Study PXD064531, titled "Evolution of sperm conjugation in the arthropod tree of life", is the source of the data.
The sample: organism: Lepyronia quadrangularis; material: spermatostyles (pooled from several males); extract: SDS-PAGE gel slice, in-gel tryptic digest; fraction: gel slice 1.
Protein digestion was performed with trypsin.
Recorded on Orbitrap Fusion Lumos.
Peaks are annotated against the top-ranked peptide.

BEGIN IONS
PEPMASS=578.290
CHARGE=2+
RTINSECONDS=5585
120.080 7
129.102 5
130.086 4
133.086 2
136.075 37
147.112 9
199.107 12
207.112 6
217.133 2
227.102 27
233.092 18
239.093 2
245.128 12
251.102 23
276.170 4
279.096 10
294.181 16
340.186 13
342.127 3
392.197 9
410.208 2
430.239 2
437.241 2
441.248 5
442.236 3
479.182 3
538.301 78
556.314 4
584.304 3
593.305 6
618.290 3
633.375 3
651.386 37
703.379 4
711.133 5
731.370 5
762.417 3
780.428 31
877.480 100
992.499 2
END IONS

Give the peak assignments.
147.112 [y1 +K]; 294.181 [y2 +F]; 441.248 [y3 +F]; 538.301 [y4 +P]; 651.386 [y5 +L]; 780.428 [y6 +E]; 877.480 [y7 +P]; 992.499 [y8 +D]; 279.096 [b2 +YD]; 129.102 [y1-H2O]; 130.086 [y1-NH3]; 276.170 [y2-H2O]; 762.417 [y6-H2O]; 430.239 [y7-H2O++]; 251.102 [a2]; 199.107 [int. PE-CO]; 217.133 [int. PF-CO]; 227.102 [int. PE]; 245.128 [int. PF]; 340.186 [int. PEL]; 342.127 [int. DPE]; 392.197 [int. PFF]; 437.241 [int. PELP]; 584.304 [int. PELPF]; 731.370 [int. PELPFF]; 120.080 [imm F]; 136.075 [imm Y]

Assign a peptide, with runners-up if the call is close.
YDPELPFFK
Assignment confidence: very strong

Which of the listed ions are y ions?
y1, y2, y3, y4, y5, y6, y7 and y8.